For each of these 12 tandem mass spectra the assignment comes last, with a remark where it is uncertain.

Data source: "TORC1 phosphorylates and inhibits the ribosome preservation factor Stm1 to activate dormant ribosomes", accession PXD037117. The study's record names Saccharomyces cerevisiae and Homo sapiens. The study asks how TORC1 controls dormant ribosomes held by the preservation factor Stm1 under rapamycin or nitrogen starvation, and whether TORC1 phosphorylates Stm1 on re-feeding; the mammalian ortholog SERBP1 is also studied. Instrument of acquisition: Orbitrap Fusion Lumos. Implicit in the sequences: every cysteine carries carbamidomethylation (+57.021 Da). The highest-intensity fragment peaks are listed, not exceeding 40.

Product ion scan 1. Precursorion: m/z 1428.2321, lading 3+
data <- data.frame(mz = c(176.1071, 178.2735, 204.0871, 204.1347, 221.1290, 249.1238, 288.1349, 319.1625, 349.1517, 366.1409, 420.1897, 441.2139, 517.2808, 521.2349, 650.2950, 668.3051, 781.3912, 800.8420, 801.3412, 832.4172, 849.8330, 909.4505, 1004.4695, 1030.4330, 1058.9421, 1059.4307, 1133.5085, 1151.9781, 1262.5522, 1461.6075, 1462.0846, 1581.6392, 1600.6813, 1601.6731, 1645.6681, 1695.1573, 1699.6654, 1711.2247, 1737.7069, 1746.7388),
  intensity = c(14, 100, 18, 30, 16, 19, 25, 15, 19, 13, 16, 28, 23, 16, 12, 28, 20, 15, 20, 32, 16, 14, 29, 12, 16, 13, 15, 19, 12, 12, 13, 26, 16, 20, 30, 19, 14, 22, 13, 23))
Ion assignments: none made
Candidate: unknown

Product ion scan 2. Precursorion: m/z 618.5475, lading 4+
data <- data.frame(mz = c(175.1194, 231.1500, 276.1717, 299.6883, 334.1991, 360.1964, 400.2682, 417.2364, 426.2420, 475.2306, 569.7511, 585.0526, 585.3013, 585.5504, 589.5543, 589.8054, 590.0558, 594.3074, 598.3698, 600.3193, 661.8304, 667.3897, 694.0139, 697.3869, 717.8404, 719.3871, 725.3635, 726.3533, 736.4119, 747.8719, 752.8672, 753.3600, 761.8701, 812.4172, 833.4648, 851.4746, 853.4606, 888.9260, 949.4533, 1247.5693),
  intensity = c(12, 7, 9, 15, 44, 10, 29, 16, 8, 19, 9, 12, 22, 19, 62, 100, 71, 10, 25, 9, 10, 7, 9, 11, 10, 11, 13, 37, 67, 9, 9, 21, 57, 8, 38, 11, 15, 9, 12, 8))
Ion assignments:
m/z 175.12: y1
m/z 400.27: y3
m/z 598.37: y5
m/z 299.69: y5²⁺
m/z 949.45: y8
m/z 475.23: y8²⁺
m/z 276.17: b2
m/z 725.36: b7
m/z 853.46: b8
m/z 589.81: b11²⁺
m/z 661.83: b13²⁺
m/z 726.35: b14²⁺
m/z 761.87: b15²⁺
m/z 667.39: y6-H3PO4
m/z 334.20: y6-H3PO4²⁺
m/z 851.47: y8-H3PO4
m/z 426.24: y8-H3PO4²⁺
m/z 717.84: b14-NH3²⁺
m/z 752.87: b15-H2O²⁺
m/z 753.36: b15-NH3²⁺
Candidate: KFSGFSAKPNNSGEAPSS[Phospho]PTPKR - very likely, 95%
Mods: phosphorylation on S18
Formula: C104H164N31O37P
Order taken from the database: K1-F2, S3-A7, P9-N11, S12-G13, P16-S18, P19-T20, P21-K22

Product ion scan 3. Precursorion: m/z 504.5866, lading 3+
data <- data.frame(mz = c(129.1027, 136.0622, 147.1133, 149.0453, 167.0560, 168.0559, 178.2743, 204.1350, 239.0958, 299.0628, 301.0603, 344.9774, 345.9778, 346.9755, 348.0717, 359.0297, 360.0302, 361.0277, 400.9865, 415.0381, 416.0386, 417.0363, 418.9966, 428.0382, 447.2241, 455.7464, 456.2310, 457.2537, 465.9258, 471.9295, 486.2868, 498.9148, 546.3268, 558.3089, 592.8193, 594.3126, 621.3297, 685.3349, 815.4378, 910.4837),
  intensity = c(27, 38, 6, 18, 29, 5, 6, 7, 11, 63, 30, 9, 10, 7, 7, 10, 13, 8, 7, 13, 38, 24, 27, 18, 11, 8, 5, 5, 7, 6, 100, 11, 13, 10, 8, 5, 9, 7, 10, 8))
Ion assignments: none made
Candidate: unidentified

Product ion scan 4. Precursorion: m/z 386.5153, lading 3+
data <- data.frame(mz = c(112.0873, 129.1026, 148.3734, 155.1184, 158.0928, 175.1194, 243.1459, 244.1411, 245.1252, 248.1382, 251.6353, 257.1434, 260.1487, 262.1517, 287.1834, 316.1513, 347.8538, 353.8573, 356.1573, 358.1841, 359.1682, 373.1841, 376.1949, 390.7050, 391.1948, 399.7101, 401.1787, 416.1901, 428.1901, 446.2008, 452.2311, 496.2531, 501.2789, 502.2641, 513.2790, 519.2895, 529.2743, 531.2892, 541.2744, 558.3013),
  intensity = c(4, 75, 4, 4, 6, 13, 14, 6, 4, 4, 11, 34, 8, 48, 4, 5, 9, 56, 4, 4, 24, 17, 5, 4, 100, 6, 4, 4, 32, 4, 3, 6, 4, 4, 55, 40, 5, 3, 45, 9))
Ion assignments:
m/z 175.12: y1
m/z 262.15: y2
m/z 391.19: y3
m/z 519.29: y4
m/z 260.15: y4²⁺
m/z 244.14: b2
m/z 359.17: b3
m/z 158.09: y1-NH3
m/z 245.13: y2-NH3
m/z 373.18: y3-H2O
m/z 501.28: y4-H2O
m/z 502.26: y4-NH3
m/z 251.64: y4-NH3²⁺
m/z 452.23: y8-H3PO4²⁺
m/z 428.19: b4-H3PO4
m/z 541.27: b5-H3PO4
m/z 399.71: b7-H3PO4²⁺
m/z 353.86: p-H3PO4³⁺
m/z 112.09: immonium R-NH3
Candidate: RSDS[Phospho]LKESR - very likely, 95%
Mods: phosphorylation on S4
Formula: C42H77N16O20P
Order taken from the database: R1-S2, S4-L5

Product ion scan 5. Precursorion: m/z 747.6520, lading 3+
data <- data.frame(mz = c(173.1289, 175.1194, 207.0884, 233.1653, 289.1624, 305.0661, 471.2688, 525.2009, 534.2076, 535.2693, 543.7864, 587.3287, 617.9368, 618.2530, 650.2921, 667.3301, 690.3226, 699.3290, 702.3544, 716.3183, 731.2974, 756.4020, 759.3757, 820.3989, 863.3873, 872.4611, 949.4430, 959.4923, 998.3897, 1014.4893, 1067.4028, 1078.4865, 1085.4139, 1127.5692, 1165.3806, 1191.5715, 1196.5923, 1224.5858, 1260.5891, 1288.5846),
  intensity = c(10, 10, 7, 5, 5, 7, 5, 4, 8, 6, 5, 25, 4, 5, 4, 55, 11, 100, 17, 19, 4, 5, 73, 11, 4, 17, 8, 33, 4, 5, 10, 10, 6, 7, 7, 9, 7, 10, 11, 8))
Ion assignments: none made
Candidate: not identified

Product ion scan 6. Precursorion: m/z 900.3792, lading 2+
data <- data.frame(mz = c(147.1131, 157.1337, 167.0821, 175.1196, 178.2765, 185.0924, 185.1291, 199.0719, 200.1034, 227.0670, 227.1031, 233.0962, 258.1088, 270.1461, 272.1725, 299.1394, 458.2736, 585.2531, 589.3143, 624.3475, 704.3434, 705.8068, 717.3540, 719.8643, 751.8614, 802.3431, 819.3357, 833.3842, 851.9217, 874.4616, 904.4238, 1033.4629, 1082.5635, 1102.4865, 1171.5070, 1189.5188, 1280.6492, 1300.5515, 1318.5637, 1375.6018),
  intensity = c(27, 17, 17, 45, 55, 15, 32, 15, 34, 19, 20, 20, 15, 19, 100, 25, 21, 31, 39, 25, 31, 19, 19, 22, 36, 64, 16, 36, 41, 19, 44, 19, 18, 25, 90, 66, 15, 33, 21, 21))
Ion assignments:
m/z 175.12: y1
m/z 272.17: y2
m/z 458.27: y4
m/z 589.31: y5
m/z 704.34: y6
m/z 833.38: y7
m/z 904.42: y8
m/z 1033.46: y9
m/z 185.13: b2
m/z 1102.49: y10-H3PO4
m/z 1189.52: y11-H3PO4
m/z 1318.56: y12-H3PO4
m/z 157.13: a2
Candidate: LAAQESS[Phospho]EAEDMSVPR - very likely, 85% / LAAQES[Phospho]SEAEDMSVPR - long shot, 15%
Mods: phosphorylation on S7
Formula: C69H115N20O32PS
Order taken from the database: L1-A2, A3-S7, S13-V14

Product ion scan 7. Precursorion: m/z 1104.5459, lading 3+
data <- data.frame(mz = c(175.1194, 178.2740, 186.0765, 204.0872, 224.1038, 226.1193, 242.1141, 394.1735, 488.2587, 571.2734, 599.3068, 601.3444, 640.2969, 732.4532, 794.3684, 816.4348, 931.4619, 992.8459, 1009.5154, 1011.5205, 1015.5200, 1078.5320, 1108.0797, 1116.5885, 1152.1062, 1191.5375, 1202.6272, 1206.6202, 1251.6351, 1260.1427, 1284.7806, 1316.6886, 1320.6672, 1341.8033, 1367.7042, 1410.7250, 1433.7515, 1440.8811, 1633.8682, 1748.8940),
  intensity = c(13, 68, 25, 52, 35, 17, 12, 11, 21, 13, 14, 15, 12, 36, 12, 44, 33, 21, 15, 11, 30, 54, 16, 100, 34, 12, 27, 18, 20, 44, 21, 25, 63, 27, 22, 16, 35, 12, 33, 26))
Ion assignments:
m/z 175.12: y1
m/z 488.26: y5
m/z 601.34: y6
m/z 816.43: y8
m/z 931.46: y9
m/z 1078.53: y10
m/z 1206.62: y11
m/z 1320.67: y12
m/z 1433.75: y13
m/z 1633.87: y15
m/z 1748.89: y16
m/z 1011.52: y19²⁺
m/z 1116.59: y21²⁺
m/z 1152.11: y22²⁺
m/z 1202.63: y23²⁺
m/z 1260.14: y24²⁺
m/z 1316.69: y25²⁺
m/z 1410.73: y27²⁺
m/z 1108.08: y21-NH3²⁺
m/z 1251.64: y24-NH3²⁺
m/z 224.10: int PGS-H2O
m/z 242.11: int PGS
m/z 571.27: int PGSTID
m/z 599.31: int PLSSVD
Candidate: VAS[Phospho]PGSTIDTAPLSSVDSLINKFDSQLGGQAR - very likely, 90% / VASPGS[Phospho]TIDTAPLSSVDSLINKFDSQLGGQAR - long shot, 5%
Mods: phosphorylation on S3
Formula: C138H228N39O53P
Order taken from the database: V1-G5, S6-T7, P12-L13, S14-V16, S18-L19, S25-Q26, G28-A31

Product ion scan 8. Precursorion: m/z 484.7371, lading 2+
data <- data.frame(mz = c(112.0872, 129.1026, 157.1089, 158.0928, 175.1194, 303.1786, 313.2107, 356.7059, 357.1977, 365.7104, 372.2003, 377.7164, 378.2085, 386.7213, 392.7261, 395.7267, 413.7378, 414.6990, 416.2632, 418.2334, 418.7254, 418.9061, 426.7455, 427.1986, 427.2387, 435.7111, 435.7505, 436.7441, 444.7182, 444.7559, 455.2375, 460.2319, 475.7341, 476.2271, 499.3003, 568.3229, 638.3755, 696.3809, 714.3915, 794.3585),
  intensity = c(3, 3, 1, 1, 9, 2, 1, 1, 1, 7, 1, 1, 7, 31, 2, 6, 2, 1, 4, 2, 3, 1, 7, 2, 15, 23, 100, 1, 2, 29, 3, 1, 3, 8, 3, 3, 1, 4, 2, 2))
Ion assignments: none made
Candidate: unknown

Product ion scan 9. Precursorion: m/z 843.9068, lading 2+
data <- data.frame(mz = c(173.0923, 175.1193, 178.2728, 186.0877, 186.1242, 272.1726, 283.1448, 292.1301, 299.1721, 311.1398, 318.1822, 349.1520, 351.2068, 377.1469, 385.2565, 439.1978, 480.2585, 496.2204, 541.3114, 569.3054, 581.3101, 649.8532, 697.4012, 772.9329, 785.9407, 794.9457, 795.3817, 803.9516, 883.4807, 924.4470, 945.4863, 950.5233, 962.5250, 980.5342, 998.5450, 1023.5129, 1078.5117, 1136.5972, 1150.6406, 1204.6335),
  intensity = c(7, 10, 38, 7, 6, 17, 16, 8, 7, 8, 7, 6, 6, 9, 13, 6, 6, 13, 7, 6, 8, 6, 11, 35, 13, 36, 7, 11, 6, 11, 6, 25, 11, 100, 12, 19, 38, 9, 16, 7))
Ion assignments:
m/z 175.12: y1
m/z 272.17: y2
m/z 385.26: y3
m/z 795.38: y7
m/z 1078.51: y9
m/z 311.14: b2
m/z 439.20: b3
m/z 496.22: b4
m/z 541.31: y5-H3PO4
m/z 697.40: y7-H3PO4
m/z 883.48: y8-H3PO4
m/z 980.53: y9-H3PO4
m/z 1150.64: y11-H3PO4
m/z 283.14: a2
m/z 186.09: int QG
m/z 292.13: int YQ
m/z 299.17: int QGL
m/z 349.15: int YQG
Candidate: FYQGLPWGVSS[Phospho]LPR - toss-up, 55% / FYQGLPWGVS[Phospho]SLPR - toss-up, 45%

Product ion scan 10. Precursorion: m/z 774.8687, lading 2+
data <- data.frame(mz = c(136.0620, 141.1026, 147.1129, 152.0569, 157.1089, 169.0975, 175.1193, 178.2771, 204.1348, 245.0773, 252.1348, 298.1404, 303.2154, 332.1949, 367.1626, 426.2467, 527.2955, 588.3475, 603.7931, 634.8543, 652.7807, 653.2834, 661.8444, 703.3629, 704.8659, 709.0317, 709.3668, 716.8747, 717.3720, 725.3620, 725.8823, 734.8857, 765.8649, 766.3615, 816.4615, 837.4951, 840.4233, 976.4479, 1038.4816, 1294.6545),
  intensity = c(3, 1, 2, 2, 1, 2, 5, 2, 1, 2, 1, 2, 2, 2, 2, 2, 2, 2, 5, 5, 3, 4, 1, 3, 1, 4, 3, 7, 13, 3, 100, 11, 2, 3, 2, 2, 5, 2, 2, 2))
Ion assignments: none made
Candidate: unidentified

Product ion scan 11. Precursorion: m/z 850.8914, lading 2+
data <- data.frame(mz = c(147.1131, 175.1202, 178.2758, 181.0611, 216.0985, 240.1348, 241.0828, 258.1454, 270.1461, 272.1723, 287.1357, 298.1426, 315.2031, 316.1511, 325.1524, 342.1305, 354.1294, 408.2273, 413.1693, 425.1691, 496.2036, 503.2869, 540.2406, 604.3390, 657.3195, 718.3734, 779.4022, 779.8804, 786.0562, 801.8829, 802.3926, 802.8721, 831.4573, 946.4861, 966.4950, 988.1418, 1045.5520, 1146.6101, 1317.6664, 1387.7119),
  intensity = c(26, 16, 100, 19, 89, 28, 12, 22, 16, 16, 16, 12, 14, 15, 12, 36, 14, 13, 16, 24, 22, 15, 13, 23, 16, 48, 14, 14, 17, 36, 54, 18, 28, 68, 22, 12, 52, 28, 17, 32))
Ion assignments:
m/z 147.11: y1
m/z 503.29: y4
m/z 604.34: y5
m/z 718.37: y6
m/z 831.46: y7
m/z 946.49: y8
m/z 1045.55: y9
m/z 1146.61: y10
m/z 216.10: b2
m/z 287.14: b3
m/z 258.15: y2-H2O
m/z 1387.71: y13-H3PO4
m/z 657.32: b7-H3PO4
m/z 298.14: int TVD-H2O
m/z 316.15: int TVD
Candidate: SQAS[Phospho]TTVDINTQVEK - very likely, 90% / SQAST[Phospho]TVDINTQVEK - long shot, 10%
Mods: phosphorylation on S4
Formula: C66H114N19O31P
Order taken from the database: S1-Q2, S4-T5, Q12-E14

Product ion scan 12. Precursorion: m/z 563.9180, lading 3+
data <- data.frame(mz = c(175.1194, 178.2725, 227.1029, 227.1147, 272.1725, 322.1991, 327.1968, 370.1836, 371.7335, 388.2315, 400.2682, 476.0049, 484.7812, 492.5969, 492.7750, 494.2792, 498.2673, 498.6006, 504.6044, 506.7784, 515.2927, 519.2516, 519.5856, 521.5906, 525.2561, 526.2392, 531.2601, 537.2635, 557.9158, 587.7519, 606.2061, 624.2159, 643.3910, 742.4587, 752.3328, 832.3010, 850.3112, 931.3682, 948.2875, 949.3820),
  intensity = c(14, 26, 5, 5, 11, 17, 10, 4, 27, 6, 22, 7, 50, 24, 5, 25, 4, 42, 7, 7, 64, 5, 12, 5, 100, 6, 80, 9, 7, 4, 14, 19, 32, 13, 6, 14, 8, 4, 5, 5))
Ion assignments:
m/z 175.12: y1
m/z 272.17: y2
m/z 400.27: y3
m/z 515.29: y4
m/z 643.39: y5
m/z 322.20: y5²⁺
m/z 742.46: y6
m/z 371.73: y6²⁺
m/z 484.78: y8²⁺
m/z 948.29: b8
m/z 498.27: y4-NH3
m/z 227.11: b2-NH3
m/z 370.18: b4-H3PO4
m/z 624.22: b6-H3PO4
m/z 850.31: b8-H3PO4
m/z 949.38: b9-H3PO4
m/z 531.26: p-H3PO4³⁺
m/z 557.92: p-H2O³⁺
m/z 227.10: int PE
Candidate: SRS[Phospho]GSS[Phospho]PEVKDKPR - toss-up, 40% / S[Phospho]RSGSS[Phospho]PEVKDKPR - long shot, 25% / SRSGS[Phospho]S[Phospho]PEVKDKPR - long shot, 15% / SRS[Phospho]GS[Phospho]SPEVKDKPR - long shot, 10%